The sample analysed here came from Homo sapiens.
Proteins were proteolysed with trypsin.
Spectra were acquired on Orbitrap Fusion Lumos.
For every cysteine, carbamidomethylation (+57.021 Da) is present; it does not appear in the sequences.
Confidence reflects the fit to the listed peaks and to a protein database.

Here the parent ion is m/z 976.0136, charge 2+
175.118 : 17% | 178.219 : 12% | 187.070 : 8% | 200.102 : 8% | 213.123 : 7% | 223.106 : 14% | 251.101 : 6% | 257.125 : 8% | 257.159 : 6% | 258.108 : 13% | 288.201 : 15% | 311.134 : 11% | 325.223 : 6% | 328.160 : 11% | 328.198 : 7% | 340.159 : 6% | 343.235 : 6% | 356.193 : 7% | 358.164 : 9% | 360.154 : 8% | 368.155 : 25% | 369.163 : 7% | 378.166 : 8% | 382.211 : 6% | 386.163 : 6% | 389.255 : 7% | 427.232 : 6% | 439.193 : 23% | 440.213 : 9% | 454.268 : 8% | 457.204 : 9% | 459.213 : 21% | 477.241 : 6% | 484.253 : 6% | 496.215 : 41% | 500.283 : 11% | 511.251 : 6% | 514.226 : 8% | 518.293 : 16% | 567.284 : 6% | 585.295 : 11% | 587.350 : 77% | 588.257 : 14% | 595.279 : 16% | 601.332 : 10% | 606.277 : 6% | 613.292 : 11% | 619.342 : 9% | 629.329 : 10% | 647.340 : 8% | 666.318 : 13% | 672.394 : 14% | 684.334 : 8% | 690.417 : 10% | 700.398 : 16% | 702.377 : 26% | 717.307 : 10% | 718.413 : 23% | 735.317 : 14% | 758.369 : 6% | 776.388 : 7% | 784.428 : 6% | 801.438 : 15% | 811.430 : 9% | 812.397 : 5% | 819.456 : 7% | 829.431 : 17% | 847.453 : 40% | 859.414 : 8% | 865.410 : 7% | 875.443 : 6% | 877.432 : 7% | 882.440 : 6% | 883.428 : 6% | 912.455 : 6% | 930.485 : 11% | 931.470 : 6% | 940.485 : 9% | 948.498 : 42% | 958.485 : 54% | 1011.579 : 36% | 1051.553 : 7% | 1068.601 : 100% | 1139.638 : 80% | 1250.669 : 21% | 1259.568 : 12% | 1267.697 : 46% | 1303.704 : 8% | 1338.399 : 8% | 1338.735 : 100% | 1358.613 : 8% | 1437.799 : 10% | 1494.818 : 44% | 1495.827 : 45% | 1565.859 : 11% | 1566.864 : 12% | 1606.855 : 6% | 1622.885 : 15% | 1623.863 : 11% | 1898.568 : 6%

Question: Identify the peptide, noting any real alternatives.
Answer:
1. EGAAGAGVAQAGPLVDGELLR [0.99]

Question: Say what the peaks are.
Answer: {"y1": 175.118, "b2": 187.070, "internal AQ": 200.102, "internal QAG": 257.125, "b3": 258.108, "y2": 288.201, "b4-H2O": 311.134, "internal AQAG": 328.160, "internal GVAQ": 356.193, "b5-H2O": 368.155, "b5": 386.163, "b6-H2O": 439.193, "b6": 457.204, "b7-H2O": 496.215, "b7": 514.226, "a8": 585.295, "y5": 587.350, "b8-H2O": 595.279, "b8": 613.292, "b9-H2O": 666.318, "b9": 684.334, "y6": 702.377, "y7-NH3": 784.428, "y7": 801.438, "b10": 812.397, "y18²⁺": 847.453, "b11-H2O": 865.410, "b11": 883.428, "y9": 1011.579, "y10": 1068.601, "y11": 1139.638, "y12-NH3": 1250.669, "y12": 1267.697, "y13": 1338.735, "y14": 1437.799, "y15": 1494.818, "y15+i": 1495.827, "y16": 1565.859, "y16+i": 1566.864, "y17": 1622.885}